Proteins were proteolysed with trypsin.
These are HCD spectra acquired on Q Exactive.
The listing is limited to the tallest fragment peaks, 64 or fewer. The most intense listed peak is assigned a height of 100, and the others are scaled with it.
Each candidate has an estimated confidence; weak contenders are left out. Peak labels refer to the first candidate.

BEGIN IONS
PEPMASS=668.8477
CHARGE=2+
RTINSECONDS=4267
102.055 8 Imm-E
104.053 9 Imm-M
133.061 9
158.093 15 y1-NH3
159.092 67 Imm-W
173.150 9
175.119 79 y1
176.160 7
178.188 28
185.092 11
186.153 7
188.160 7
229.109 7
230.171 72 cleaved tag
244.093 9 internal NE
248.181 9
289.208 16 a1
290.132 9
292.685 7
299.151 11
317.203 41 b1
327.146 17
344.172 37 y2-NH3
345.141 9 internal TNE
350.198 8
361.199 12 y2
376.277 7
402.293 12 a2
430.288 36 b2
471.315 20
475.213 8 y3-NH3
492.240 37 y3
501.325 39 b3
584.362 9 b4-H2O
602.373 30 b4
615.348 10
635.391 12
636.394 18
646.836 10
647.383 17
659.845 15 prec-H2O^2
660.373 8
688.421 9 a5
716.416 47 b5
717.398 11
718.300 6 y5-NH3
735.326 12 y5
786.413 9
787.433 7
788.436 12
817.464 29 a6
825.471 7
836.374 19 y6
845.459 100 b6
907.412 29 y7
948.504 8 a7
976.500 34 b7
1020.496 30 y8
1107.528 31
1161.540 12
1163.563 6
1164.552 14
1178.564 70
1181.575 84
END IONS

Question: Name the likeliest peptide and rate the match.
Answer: (+229.16)-SLATNEMWR (prob. 99%)

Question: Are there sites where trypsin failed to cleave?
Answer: None present.

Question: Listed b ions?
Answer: b1, b2, b3, b4, b5, b6 and b7.

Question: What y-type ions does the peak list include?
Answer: y1, y2, y3, y5, y6, y7 and y8.

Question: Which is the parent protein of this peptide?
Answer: Single-stranded DNA-binding protein, mitochondrial (SSBP1, Q04837), residues 58 to 66.